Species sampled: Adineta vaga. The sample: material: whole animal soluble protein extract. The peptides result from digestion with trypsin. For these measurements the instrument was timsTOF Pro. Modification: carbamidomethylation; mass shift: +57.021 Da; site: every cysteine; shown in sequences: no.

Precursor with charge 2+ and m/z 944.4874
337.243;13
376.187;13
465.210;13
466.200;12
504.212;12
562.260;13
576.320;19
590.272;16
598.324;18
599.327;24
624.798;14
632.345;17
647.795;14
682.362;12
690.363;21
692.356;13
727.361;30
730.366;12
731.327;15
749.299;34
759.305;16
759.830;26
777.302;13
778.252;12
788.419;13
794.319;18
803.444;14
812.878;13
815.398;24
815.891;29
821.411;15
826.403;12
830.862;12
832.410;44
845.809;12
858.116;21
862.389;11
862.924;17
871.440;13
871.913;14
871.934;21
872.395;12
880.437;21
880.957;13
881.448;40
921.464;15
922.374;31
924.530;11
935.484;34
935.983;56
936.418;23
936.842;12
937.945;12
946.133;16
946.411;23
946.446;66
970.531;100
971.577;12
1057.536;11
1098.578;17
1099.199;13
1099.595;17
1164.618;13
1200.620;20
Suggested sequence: KPKEDEPNFINMANLK
Probability: 90%
PTMs: none; Molecular formula: C83H134N22O26S; Theoretical neutral mass: 1886.9560 Da; Precursor error: +2.2 ppm; Share of listed intensity explained: 20%; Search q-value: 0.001; Precursor neutral mass: 1886.960 Da; Residues whose order the peaks leave open: P2-D5, P7-F9, M12-L15
Interpreted peaks:
- y5, 576.320
- y6, 690.363
- y7, 803.444
- y15++, 880.437
- b5, 598.324
- b6, 727.361
- b15++, 871.440
- y15-NH3++, 871.934
- b15-NH3++, 862.924
- parent-H2O++, 935.484
- parent-NH3++, 935.983